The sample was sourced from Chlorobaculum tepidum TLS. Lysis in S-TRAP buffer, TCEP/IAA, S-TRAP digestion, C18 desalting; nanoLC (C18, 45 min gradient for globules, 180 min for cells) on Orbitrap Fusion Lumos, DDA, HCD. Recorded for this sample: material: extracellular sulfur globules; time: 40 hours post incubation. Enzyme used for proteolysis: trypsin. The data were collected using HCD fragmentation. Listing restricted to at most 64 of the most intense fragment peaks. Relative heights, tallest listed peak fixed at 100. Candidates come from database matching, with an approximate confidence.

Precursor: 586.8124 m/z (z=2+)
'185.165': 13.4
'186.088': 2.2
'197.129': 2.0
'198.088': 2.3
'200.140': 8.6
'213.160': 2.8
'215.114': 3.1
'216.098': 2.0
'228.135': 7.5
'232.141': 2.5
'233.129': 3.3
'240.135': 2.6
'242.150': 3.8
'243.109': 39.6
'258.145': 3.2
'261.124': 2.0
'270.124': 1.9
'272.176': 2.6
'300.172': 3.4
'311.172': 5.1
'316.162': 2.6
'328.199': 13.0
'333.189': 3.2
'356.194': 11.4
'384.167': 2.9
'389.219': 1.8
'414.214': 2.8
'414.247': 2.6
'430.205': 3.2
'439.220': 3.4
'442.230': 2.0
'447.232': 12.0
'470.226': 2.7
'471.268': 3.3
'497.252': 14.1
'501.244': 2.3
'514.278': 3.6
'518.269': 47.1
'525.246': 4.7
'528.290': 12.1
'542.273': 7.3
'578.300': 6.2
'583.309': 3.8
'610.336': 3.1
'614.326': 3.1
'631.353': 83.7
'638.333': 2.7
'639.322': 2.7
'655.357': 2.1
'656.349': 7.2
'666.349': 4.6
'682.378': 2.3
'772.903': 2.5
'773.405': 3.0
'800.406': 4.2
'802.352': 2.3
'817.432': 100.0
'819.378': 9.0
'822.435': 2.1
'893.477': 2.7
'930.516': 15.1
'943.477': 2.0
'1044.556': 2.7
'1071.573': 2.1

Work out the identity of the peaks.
{"186.088": "AN internal", "198.088": "NT-H2O internal", "200.140": "NL-CO internal", "215.114": "a3", "216.098": "NT internal", "228.135": "NL internal", "232.141": "y2", "243.109": "b3", "272.176": "LW-CO internal", "300.172": "LW internal", "316.162": "y3-NH3", "328.199": "a4", "333.189": "y3", "356.194": "b4", "414.214": "NLW internal", "430.205": "y4-NH3", "447.232": "y4", "501.244": "y5-NH3", "514.278": "a5", "518.269": "y5", "525.246": "b5-NH3", "542.273": "b5", "578.300": "precursor-NH3^2+", "614.326": "y6-NH3", "631.353": "y6", "638.333": "b6-NH3", "655.357": "b6", "800.406": "y7-NH3", "817.432": "y7", "822.435": "b8-H2O", "930.516": "y8", "1044.556": "y9"}

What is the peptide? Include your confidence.
GANLWLANTGR
ID confidence: 0.99
Alternative assignments: none in contention

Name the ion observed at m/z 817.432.
The m/z 817.432 peak is y7, meaning the last 7 residues (WLANTGR), charge 1+.

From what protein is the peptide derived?
Pentapeptide repeat family protein (CT0918, Q8KDX6), residues 332 to 342.

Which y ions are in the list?
y2, y3, y4, y5, y6, y7, y8 and y9.